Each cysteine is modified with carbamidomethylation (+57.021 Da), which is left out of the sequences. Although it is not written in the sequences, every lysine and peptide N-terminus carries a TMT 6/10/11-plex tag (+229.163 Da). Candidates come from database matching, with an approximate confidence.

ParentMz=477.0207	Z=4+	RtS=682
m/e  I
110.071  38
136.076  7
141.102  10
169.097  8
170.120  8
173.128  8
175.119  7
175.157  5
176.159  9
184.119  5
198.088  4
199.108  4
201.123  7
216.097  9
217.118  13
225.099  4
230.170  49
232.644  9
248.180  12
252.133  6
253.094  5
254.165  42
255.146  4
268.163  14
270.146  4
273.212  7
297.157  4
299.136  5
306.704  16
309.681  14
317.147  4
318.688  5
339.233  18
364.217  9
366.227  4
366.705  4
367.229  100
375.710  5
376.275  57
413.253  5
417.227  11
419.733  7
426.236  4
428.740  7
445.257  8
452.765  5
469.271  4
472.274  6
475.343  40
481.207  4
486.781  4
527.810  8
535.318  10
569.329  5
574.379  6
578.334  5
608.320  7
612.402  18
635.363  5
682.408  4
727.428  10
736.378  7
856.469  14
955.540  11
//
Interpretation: HPATNTVVEDHVK (confidence 0.99)
Modifications: only the fixed ones
Monoisotopic mass: 1904.0522 Da
Backbone bonds with an ion: 12 of 12
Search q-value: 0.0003
Neutral mass: 1904.054 Da
Labelled peaks:
b(1) 367.229
y(1) 376.275
cleaved tag 230.170
y(2) 475.343
imm(H) 110.071
y(3) 612.402
a(1) 339.233
y(3)(2+) 306.704
y(5) 856.469
b(3)(2+) 268.163
b(4)-H2O(2+) 309.681
b(6)-H2O(2+) 417.227
y(6) 955.540
b(3) 535.318
y(4) 727.428
int(PA-CO) 141.102
int(TN) 216.097
b(2)(2+) 232.644
y(4)(2+) 364.217
y(7)(2+) 527.810
int(PA) 169.097
int(TV-CO) 173.128
int(TV) 201.123
y(5)(2+) 428.740
y(5)-H2O(2+) 419.733
int(PAT-H2O) 252.133
int(DH) 253.094
b(4)(2+) 318.688
b(5)(2+) 375.710
y(8)(2+) 578.334
int(TNT-H2O) 299.136
y(8)-H2O(2+) 569.329
b(1)(2+) 184.119
b(6)(2+) 426.236
int(DH-CO) 225.099
int(TN-H2O) 198.088
b(5)-H2O(2+) 366.705
y(6)-H2O(2+) 469.271
int(TNT) 317.147
int(PAT) 270.146
int(VEDH) 481.207

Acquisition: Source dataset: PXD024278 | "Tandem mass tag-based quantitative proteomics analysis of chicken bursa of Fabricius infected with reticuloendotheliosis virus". Sample organism: Gallus gallus. The sample: strain: specific-pathogen-free chicken; material: bursa of Fabricius; fraction: 8. The protease here was trypsin. Spectra from Q Exactive Plus, fragmentation method HCD.